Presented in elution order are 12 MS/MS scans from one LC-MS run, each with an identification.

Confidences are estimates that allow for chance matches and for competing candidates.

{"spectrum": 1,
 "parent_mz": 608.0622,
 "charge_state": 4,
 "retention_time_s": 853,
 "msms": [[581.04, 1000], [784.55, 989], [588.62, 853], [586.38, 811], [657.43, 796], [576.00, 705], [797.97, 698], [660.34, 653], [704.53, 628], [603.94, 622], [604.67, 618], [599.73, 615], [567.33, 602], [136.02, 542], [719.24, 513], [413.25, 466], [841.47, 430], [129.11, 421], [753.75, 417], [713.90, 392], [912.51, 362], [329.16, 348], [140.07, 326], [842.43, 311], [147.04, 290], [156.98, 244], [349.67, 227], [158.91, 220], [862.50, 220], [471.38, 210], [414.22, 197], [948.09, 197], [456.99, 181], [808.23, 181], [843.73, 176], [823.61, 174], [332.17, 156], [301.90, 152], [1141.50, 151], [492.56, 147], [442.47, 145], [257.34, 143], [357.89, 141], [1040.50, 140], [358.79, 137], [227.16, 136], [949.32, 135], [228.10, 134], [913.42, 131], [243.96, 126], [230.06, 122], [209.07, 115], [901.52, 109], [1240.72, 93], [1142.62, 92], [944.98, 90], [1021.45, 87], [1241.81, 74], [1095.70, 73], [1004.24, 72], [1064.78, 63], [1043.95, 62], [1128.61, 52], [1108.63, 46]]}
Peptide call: KTGTSGTTQPETVTKAPSPEQQR 0.99
Calculated mass: 2428.2194 Da | Cleavages seen: 11 of 22 | From protein: Adenomatous polyposis coli protein 2 (Apc2, Q9Z1K7) | Observed mass: 2428.220 Da | Order not shown by the fragments: K1-T2, G3-T4, S5-T7, T8-Q9, P10-T12, P19-R23
Assignments: 230.06 -> b2+, 329.16 -> y5++, 413.25 -> y3-H2O+, 456.99 -> y8++, 599.73 -> y16+++, 603.94 -> precursor-H2O++++, 657.43 -> y5+, 784.55 -> y14++, 841.47 -> y7+, 843.73 -> b17++, 862.50 -> b9+, 912.51 -> y8+, 913.42 -> y8+ isotope, 1021.45 -> y19++, 1040.50 -> y9+, 1141.50 -> y10+, 1142.62 -> y10+ isotope, 1240.72 -> y11+, 1241.81 -> y11+ isotope

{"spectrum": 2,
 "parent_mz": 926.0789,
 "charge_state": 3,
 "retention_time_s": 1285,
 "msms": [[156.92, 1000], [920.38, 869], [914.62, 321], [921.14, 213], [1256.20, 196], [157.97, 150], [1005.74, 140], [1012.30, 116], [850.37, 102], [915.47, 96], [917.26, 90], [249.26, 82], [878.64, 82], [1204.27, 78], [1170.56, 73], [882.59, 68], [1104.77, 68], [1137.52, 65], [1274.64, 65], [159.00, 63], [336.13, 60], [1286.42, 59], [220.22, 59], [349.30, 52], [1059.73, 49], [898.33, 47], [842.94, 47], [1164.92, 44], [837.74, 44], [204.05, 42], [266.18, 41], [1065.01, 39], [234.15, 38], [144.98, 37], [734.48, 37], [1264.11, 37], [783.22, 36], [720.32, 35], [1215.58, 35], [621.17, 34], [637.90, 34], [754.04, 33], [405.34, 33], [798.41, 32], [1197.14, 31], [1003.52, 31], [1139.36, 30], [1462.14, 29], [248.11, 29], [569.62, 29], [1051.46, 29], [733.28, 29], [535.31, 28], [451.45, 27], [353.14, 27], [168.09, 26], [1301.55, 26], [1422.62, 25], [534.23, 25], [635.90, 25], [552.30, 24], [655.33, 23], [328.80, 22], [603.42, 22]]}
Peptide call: QHSSESVSSINSATSHSSIGSGNDADSK 0.90
Calculated mass: 2775.2180 Da | Cleavages seen: 10 of 27 | From protein: Neuron navigator 3 (Nav3, Q80TN7) | Observed mass: 2775.215 Da | Order not shown by the fragments: Q1-H2, S4-E5, V7-S15, S17-I19, G20-N23, D24-A25, S27-K28
Assignments: 234.15 -> y2+, 248.11 -> b2-H2O+, 249.26 -> b2-NH3+, 266.18 -> b2+, 328.80 -> b6++, 336.13 -> b3-NH3+, 349.30 -> y3+, 353.14 -> b3+, 535.31 -> y5+, 552.30 -> b5-NH3+, 637.90 -> y13++, 850.37 -> y9+, 920.38 -> precursor-H2O+++, 1104.77 -> y23++, 1137.52 -> y12+, 1256.20 -> y26++, 1274.64 -> y13+

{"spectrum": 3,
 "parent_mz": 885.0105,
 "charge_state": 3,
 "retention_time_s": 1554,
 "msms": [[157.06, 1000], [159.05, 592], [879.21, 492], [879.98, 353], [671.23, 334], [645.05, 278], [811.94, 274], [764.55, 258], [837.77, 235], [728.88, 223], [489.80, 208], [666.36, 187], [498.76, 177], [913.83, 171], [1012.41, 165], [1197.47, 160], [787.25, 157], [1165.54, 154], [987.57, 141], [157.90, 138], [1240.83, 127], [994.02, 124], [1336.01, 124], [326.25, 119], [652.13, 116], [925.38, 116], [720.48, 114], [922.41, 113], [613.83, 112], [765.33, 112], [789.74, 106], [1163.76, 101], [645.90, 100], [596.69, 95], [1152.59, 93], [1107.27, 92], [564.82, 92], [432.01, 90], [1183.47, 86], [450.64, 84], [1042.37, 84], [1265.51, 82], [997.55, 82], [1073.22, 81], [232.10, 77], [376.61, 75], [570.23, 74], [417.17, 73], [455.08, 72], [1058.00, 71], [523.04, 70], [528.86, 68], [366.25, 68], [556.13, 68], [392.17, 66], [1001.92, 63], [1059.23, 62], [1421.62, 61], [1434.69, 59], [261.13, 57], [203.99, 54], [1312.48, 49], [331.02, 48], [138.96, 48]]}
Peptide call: RYESYGMHSDDDANSDASSACSER 0.90
Calculated mass: 2652.0089 Da | Cleavages seen: 9 of 23 | From protein: CLIP-associating protein 2 (Clasp2, Q8BRT1) | Observed mass: 2652.010 Da | Order not shown by the fragments: R1-S9, A17-S18, S19-R24
Assignments: 157.06 -> y1-H2O+, 556.13 -> b9++, 613.83 -> b10++, 652.13 -> y6+, 671.23 -> b11++, 728.88 -> b12++, 764.55 -> b13++, 879.21 -> precursor-H2O+++, 913.83 -> b16-NH3++ or b16-H2O++, 922.41 -> b16++, 925.38 -> y9+, 1012.41 -> y10+, 1197.47 -> y12+, 1312.48 -> y13+

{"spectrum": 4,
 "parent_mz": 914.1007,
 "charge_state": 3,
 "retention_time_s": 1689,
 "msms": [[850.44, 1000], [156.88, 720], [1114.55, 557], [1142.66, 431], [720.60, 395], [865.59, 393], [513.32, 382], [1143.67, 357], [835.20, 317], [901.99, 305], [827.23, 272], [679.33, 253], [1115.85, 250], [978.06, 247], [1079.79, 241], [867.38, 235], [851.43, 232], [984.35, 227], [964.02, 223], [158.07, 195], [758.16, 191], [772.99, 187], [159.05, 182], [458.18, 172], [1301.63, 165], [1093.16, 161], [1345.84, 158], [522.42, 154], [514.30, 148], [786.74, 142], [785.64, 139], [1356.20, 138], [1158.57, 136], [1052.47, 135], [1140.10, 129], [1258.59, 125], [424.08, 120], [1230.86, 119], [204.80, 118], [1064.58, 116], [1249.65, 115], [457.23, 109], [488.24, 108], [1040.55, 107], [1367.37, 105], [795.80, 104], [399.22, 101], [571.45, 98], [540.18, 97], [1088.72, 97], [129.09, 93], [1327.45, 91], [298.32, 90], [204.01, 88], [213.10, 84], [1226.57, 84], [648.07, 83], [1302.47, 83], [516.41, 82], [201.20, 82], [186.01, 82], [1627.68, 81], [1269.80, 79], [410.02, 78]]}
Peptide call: ARLGDASDTEAVDGERGTAANPEPANR 0.90
Calculated mass: 2739.2808 Da | Cleavages seen: 8 of 26 | From protein: Centrosomal protein of 170 kDa protein B (Cep170b, Q80U49) | Observed mass: 2739.280 Da | Order not shown by the fragments: A1-D5, A6-D8, T9-A11, V12-D13, G14-G17, T18-A20, N21-E23, P24-A25, N26-R27
Assignments: 399.22 -> y7++, 457.23 -> y4+, 513.32 -> b5+, 514.30 -> b5+ isotope, 720.60 -> y14++, 827.23 -> y16++, 978.06 -> y19++, 1040.55 -> y10+, 1114.55 -> y22++, 1142.66 -> b23++, 1158.57 -> a12+, 1226.57 -> b25++, 1301.63 -> b13+, 1302.47 -> b13+ isotope

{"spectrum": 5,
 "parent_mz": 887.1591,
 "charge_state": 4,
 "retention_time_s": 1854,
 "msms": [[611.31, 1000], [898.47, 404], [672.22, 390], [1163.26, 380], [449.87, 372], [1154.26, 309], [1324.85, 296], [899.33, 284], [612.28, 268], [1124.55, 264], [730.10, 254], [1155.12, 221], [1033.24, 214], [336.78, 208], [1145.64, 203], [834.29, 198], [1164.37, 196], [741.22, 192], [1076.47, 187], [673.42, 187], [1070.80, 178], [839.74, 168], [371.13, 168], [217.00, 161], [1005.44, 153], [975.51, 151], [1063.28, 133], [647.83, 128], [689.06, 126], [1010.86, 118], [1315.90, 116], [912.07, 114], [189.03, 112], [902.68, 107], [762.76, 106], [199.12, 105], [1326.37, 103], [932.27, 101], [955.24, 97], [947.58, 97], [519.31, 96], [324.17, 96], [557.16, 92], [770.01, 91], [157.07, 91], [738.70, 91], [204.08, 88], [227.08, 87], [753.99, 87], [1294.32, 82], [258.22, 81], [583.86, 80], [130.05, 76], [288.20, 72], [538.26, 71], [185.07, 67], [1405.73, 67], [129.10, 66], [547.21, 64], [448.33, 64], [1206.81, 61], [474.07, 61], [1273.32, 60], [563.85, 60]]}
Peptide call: SEESNVKDSSCQTSNSVEKTPSPPEPEPAGTAQK 0.90
Calculated mass: 3544.6111 Da | Cleavages seen: 15 of 33 | From protein: Breast carcinoma-amplified sequence 1 homolog (Bcas1, Q80YN3) | Observed mass: 3544.607 Da | Order not shown by the fragments: S1-E2, E3-N5, V6-S10, S14-N15, V17-K19, P21-S22, P24-E25, P26-E27, A29-K34
Assignments: 129.10 -> y1-H2O+, 130.05 -> y1-NH3+, 189.03 -> a2+, 199.12 -> b2-H2O+, 217.00 -> b2+, 288.20 -> y6++, 336.78 -> y7++, 449.87 -> y9++, 547.21 -> b5+, 583.86 -> b11++, 611.31 -> y12++, 647.83 -> b12++, 672.22 -> y7+, 673.42 -> y7+ isotope, 753.99 -> y15++, 898.47 -> y9+, 899.33 -> y9+ isotope, 932.27 -> y18++, 947.58 -> b18-H2O++, 975.51 -> y19++, 1063.28 -> b10+, 1070.80 -> b20++, 1076.47 -> y21++, 1124.55 -> y11+, 1154.26 -> b22-H2O++, 1163.26 -> b22++, 1294.32 -> b12+, 1324.85 -> b25++, 1405.73 -> y14+

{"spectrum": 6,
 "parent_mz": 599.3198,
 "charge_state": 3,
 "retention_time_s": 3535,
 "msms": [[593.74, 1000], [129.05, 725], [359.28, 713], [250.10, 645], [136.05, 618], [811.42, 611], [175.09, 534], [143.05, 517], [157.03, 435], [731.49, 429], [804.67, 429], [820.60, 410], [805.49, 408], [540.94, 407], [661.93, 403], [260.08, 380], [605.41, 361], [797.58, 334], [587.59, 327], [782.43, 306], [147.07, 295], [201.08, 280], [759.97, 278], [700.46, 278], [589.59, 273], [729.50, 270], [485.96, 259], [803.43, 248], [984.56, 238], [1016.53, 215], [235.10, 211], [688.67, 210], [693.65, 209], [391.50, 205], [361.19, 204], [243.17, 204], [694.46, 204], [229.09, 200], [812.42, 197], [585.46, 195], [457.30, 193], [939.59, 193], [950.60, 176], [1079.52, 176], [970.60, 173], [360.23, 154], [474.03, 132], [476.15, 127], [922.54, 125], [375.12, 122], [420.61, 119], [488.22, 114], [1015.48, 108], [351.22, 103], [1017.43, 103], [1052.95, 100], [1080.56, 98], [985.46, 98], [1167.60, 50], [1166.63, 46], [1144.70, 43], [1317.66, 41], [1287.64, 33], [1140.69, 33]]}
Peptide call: GLFRLESFESLRGER 0.99
Calculated mass: 1794.9377 Da | Cleavages seen: 9 of 14 | From protein: Rho guanine nucleotide exchange factor 2 (Arhgef2, Q60875) | Observed mass: 1794.938 Da | Order not shown by the fragments: G1-R4, L11-R12, G13-E14
Assignments: 143.05 -> a2+, 157.03 -> y1-H2O+, 175.09 -> y1+, 361.19 -> y3+, 457.30 -> b4-NH3+, 476.15 -> b8++, 540.94 -> y9++, 587.59 -> b5+, 593.74 -> precursor-H2O+++, 605.41 -> y10++, 661.93 -> y11++, 700.46 -> y6-NH3+, 803.43 -> b7+, 811.42 -> b14++, 950.60 -> b8+, 1079.52 -> b9+, 1166.63 -> b10+

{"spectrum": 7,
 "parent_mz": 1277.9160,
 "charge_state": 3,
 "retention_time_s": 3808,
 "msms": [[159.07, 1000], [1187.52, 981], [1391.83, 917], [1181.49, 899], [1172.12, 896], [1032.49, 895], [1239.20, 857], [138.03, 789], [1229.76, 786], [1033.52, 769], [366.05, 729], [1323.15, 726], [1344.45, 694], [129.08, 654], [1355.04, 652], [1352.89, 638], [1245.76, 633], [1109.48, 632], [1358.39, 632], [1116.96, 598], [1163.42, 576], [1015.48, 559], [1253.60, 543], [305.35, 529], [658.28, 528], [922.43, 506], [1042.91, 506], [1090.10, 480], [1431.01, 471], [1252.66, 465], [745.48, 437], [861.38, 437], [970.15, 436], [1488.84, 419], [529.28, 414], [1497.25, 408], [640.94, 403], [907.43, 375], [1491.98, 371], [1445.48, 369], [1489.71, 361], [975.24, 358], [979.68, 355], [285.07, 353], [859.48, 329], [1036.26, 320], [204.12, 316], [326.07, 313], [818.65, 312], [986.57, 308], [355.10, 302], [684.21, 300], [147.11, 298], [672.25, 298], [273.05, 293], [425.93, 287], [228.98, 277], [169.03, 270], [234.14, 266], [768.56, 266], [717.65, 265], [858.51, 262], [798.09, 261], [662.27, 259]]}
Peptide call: NNNWESSANKPVSGWGEGGQNEIGTWGNGGNTNLASK 0.90
Calculated mass: 3830.7269 Da | Cleavages seen: 11 of 36 | From protein: Trinucleotide repeat-containing gene 6B protein (Tnrc6b, Q8BKI2) | Observed mass: 3830.726 Da | Order not shown by the fragments: N3-W4, S6-K10, P11-G19, Q20-E22, I23-W26, G27-N28, G29-L34
Assignments: 129.08 -> y1-H2O+, 147.11 -> y1+, 159.07 -> Imm-W, 228.98 -> b2+, 234.14 -> y2+, 305.35 -> y3+, 529.28 -> b4+, 658.28 -> b5+, 662.27 -> b12-H2O++, 745.48 -> b6+ or y15++, 861.38 -> y9+, 986.57 -> b19++, 1032.49 -> y11+, 1172.12 -> b22++, 1344.45 -> y27++

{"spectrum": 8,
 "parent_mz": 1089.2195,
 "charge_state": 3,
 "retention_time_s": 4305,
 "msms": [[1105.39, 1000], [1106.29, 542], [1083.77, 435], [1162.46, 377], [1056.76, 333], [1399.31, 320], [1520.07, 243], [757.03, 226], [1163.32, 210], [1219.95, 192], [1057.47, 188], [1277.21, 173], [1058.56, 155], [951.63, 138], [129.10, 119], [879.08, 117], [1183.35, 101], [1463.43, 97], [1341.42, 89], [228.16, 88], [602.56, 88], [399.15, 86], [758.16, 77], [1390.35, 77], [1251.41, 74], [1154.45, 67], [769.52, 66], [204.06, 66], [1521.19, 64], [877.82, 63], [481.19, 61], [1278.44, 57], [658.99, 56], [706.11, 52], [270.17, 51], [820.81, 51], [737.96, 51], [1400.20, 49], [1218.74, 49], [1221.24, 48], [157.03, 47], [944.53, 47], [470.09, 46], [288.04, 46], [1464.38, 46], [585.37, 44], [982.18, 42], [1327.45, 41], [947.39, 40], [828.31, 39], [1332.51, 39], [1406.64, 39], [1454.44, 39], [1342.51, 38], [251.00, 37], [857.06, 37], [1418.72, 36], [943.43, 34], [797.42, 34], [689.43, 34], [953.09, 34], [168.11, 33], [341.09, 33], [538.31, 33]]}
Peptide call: VKLEDENDNPPIFNQPVIELSVSENNRR 0.99
Calculated mass: 3264.6375 Da | Cleavages seen: 14 of 27 | From protein: Protocadherin 9 (Pcdh9, F8VPK8) | Observed mass: 3264.637 Da | Order not shown by the fragments: V1-K2, E6-N7, F13-N14, Q15-V17, E19-L20, S21-R28
Assignments: 228.16 -> b2+, 341.09 -> b3+, 470.09 -> b4+, 481.19 -> y8++, 585.37 -> b5+, 602.56 -> y10++, 658.99 -> y11++, 820.81 -> y14++, 828.31 -> b7+, 944.53 -> y8-NH3+, 951.63 -> y16++, 1056.76 -> y18++, 1057.47 -> b9+, 1058.56 -> b9+ isotope, 1105.39 -> y19++, 1154.45 -> b10+, 1162.46 -> y20++, 1219.95 -> y21++, 1251.41 -> b11+, 1341.42 -> y23++, 1463.43 -> y25++, 1520.07 -> y26++

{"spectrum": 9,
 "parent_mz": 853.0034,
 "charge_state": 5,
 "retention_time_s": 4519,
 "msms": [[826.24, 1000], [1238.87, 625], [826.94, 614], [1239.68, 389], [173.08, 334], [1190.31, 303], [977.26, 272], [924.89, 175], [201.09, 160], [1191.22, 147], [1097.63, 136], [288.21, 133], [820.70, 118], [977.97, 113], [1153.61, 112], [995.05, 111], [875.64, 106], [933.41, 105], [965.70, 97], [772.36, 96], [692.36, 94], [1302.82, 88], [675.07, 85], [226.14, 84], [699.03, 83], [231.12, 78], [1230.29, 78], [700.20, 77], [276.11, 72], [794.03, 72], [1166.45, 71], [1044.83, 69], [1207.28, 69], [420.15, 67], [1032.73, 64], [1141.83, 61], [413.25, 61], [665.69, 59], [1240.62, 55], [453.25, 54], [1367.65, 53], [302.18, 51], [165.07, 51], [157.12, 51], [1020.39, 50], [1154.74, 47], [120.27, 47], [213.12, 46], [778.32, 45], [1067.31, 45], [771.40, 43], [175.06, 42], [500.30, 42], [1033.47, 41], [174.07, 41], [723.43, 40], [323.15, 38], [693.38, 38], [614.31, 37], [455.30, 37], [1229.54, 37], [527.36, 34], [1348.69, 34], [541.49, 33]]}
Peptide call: SLTEMSSDFGHSSPPPQPPSMNSLSSENRFHSLPFSLTK 0.90
Calculated mass: 4259.9892 Da | Cleavages seen: 10 of 38 | From protein: Ubiquitin carboxyl-terminal hydrolase CYLD (Cyld, Q80TQ2) | Observed mass: 4259.981 Da | Order not shown by the fragments: S1-L2, E4-S12, S13-P16, S20-M21, N22-L24, S25-L33, P34-K39
Assignments: 120.27 -> Imm-F, 173.08 -> a2+, 201.09 -> b2+, 231.12 -> y2-NH3+, 302.18 -> b3+, 413.25 -> b4-H2O+, 692.36 -> y6+, 693.38 -> y6+ isotope, 826.24 -> y22+++, 875.64 -> y15++, 995.05 -> y27+++, 1032.73 -> y18++, 1141.83 -> y20++, 1190.31 -> y21++, 1238.87 -> y22++, 1302.82 -> y23++

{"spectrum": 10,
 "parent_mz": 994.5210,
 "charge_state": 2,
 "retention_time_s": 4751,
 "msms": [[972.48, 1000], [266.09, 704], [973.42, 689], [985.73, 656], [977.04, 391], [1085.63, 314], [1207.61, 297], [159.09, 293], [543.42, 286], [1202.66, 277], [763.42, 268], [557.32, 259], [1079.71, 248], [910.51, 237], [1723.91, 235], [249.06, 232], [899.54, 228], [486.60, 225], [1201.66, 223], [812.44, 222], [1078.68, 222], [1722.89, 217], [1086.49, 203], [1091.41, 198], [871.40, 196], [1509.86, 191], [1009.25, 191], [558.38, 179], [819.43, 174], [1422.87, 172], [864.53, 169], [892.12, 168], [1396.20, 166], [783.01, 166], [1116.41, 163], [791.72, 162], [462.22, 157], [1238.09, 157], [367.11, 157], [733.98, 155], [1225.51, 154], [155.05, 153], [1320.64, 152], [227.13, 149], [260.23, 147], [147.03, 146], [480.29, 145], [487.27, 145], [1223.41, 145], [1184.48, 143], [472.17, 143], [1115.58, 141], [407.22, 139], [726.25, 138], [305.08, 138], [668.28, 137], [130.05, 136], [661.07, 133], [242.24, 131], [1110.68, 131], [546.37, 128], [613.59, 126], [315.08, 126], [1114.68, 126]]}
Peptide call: HQTLSTLESIDVQEFIK 0.99
Calculated mass: 1987.0262 Da | Cleavages seen: 11 of 16 | From protein: Cadherin 18 (Cdh18, E9Q9Q6) | Observed mass: 1987.027 Da | Order not shown by the fragments: H1-Q2, S5-T6, S9-I10, V12-E14
Assignments: 130.05 -> y1-NH3+, 147.03 -> y1+, 242.24 -> y2-H2O+, 249.06 -> b2-NH3+, 260.23 -> y2+, 266.09 -> b2+, 367.11 -> b3+, 407.22 -> y3+, 462.22 -> b4-H2O+, 480.29 -> b4+, 661.07 -> y11++, 668.28 -> b6+, 763.42 -> y6+ or b7-H2O+, 910.51 -> b8+, 985.73 -> precursor-H2O++, 1078.68 -> y9+, 1110.68 -> b10+, 1207.61 -> y10+, 1225.51 -> b11+, 1320.64 -> y11+, 1722.89 -> y15+, 1723.91 -> y15+ isotope

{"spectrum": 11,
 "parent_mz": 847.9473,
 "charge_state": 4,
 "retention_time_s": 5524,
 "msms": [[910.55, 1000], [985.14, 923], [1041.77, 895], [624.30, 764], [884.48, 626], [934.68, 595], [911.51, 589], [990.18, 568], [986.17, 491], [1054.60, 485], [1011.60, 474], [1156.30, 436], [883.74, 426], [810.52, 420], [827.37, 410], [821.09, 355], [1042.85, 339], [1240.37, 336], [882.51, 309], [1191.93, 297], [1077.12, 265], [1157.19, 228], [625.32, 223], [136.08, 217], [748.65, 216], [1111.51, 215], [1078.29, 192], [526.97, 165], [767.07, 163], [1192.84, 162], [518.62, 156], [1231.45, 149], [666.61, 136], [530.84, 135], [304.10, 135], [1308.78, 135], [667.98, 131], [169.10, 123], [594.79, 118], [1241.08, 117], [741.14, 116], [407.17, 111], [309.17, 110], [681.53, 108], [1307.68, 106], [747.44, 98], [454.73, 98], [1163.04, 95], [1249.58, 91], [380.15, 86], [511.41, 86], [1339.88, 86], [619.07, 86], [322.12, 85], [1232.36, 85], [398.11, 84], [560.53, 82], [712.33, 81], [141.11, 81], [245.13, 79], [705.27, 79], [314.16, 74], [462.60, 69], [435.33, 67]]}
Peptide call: LIRLEEGVPAGTALTTFSAVDPDRFMQQAVR 0.99
Calculated mass: 3387.7609 Da | Cleavages seen: 12 of 30 | From protein: Cadherin-4 (Cdh4, P39038) | Observed mass: 3387.760 Da | Order not shown by the fragments: L1-V8, G11-T12, A19-D21, P22-D23, R24-R31
Assignments: 518.62 -> y8++, 619.07 -> b12++, 624.30 -> y10++, 767.07 -> y13++, 810.52 -> y14++, 827.37 -> y23+++, 883.74 -> y15++, 910.55 -> b8+, 911.51 -> b8+ isotope, 934.68 -> y16++, 985.14 -> y17++, 1041.77 -> y18++, 1077.12 -> y19++, 1156.30 -> y21++, 1191.93 -> y22++, 1240.37 -> y23++, 1307.68 -> b13+

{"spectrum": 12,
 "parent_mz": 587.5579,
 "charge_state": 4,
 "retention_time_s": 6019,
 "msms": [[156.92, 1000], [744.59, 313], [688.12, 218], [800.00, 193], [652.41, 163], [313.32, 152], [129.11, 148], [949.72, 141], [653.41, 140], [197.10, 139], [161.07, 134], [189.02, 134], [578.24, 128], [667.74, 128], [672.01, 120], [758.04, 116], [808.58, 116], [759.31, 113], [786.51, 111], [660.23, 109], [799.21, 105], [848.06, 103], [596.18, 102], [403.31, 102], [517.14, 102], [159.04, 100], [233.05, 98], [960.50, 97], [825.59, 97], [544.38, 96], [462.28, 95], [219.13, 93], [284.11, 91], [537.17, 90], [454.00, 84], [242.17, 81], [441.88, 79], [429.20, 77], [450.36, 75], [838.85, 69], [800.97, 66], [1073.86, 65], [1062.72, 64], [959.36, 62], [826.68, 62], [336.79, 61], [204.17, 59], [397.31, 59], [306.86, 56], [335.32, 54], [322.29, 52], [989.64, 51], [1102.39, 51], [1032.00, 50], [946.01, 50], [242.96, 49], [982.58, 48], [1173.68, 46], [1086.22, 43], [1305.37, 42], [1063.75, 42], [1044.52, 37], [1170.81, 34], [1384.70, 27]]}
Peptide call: TSPDAFIQLALQLAHYKDMGK 0.99
Calculated mass: 2346.2042 Da | Cleavages seen: 10 of 20 | From protein: Carnitine O-palmitoyltransferase 1, liver isoform (Cpt1a, P97742) | Observed mass: 2346.202 Da | Order not shown by the fragments: T1-S2, P3-I7, L9-A10, L13-Y16, G20-K21
Assignments: 129.11 -> y1-H2O+, 161.07 -> a2+, 189.02 -> b2+, 204.17 -> y2+, 335.32 -> y3+, 450.36 -> y4+, 454.00 -> b5-H2O+, 578.24 -> y5+, 596.18 -> y10++, 652.41 -> y11++, 672.01 -> b18+++, 688.12 -> y12++ or y18+++, 744.59 -> y13++, 808.58 -> y14++, 949.72 -> b17++, 1062.72 -> y9+, 1063.75 -> y9+ isotope

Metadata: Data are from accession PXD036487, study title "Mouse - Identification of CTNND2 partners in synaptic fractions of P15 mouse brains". This sample is of Mus musculus origin. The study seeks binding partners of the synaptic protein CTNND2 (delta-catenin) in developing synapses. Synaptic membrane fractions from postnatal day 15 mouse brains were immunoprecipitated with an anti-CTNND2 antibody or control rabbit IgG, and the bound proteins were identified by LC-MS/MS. Experimental condition: strain: Swiss; material: brain synaptic membrane fraction; time: postnatal day 15. The digest was prepared with trypsin. The measurements used Orbitrap Fusion as the mass spectrometer and HCD for fragmentation. Fragment m/z values are accurate only to about 0.5.